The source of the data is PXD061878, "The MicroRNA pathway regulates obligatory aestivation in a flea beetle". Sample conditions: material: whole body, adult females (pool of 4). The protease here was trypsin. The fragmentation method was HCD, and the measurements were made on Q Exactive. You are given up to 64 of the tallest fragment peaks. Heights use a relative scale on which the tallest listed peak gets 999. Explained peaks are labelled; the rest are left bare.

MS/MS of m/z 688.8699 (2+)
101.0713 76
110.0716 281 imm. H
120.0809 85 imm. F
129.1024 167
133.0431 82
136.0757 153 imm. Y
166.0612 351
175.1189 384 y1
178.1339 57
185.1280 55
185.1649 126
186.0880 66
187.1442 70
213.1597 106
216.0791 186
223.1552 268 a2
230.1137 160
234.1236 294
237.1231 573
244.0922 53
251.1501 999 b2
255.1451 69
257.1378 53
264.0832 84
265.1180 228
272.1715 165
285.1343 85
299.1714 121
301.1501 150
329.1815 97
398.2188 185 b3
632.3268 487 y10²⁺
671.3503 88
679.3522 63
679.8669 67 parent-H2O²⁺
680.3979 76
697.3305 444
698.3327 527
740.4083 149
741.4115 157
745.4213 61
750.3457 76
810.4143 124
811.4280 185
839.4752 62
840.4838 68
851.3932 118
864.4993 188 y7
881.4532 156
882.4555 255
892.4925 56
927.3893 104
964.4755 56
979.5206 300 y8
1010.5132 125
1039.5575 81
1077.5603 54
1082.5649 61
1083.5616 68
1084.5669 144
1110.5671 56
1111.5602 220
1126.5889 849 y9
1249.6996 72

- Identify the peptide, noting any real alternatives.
  * LHFDSNILYVR (prob. 99%)
Probably mixed in: KPLFFGEGTILR (2+), giving 745.4213 -> y7 | 892.4925 -> y8 | 1039.5575 -> y9 | 1249.6996 -> y11